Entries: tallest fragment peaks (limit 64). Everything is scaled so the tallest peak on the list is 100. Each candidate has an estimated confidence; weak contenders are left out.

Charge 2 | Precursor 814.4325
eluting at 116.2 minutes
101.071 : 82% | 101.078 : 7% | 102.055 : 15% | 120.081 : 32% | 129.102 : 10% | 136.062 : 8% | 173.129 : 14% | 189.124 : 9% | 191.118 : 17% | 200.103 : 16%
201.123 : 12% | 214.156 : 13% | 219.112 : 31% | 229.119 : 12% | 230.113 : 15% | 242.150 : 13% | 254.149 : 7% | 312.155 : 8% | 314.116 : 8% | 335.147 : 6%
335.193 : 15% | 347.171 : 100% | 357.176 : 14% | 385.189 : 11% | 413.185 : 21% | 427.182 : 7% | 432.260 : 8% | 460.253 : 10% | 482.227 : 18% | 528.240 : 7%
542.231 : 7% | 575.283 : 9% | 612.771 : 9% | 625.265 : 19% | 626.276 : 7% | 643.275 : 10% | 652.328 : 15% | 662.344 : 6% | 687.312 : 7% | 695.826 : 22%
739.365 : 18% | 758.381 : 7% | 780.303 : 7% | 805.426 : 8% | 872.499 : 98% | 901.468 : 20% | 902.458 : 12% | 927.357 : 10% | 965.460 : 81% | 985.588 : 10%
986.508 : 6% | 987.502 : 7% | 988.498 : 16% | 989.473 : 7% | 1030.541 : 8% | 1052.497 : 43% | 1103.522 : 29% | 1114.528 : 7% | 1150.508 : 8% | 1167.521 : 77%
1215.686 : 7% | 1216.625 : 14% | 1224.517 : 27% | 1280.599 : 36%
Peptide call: C[+39.9949]GLVETIPIYQVPR
Conf.: 0.40
Measured neutral mass: 1626.850 Da
Peaks accounted for:
101.071 : 82% Imm-Q | 101.078 : 7% unknown | 102.055 : 15% Imm-E | 120.081 : 32% unknown | 129.102 : 10% unknown | 136.062 : 8% unknown | 173.129 : 14% unknown | 189.124 : 9% unknown | 191.118 : 17% unknown | 200.103 : 16% unknown
201.123 : 12% unknown | 214.156 : 13% unknown | 219.112 : 31% unknown | 229.119 : 12% unknown | 230.113 : 15% unknown | 242.150 : 13% unknown | 254.149 : 7% unknown | 312.155 : 8% unknown | 314.116 : 8% b3 | 335.147 : 6% unknown
335.193 : 15% unknown | 347.171 : 100% unknown | 357.176 : 14% unknown | 385.189 : 11% a4 | 413.185 : 21% b4 | 427.182 : 7% unknown | 432.260 : 8% unknown | 460.253 : 10% unknown | 482.227 : 18% unknown | 528.240 : 7% unknown
542.231 : 7% b5 | 575.283 : 9% unknown | 612.771 : 9% unknown | 625.265 : 19% b6-H2O | 626.276 : 7% unknown | 643.275 : 10% b6 | 652.328 : 15% unknown | 662.344 : 6% unknown | 687.312 : 7% unknown | 695.826 : 22% unknown
739.365 : 18% unknown | 758.381 : 7% unknown | 780.303 : 7% unknown | 805.426 : 8% parent-H2O^2 | 872.499 : 98% y7 | 901.468 : 20% unknown | 902.458 : 12% unknown | 927.357 : 10% unknown | 965.460 : 81% unknown | 985.588 : 10% y8
986.508 : 6% unknown | 987.502 : 7% unknown | 988.498 : 16% unknown | 989.473 : 7% unknown | 1030.541 : 8% unknown | 1052.497 : 43% unknown | 1103.522 : 29% unknown | 1114.528 : 7% unknown | 1150.508 : 8% unknown | 1167.521 : 77% unknown
1215.686 : 7% y10 | 1216.625 : 14% unknown | 1224.517 : 27% unknown | 1280.599 : 36% unknown

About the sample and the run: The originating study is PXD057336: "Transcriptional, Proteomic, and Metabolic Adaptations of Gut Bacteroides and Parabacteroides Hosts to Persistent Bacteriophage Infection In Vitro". Proteolysis: trypsin. How were the spectra acquired? On Orbitrap Exploris 480, using HCD.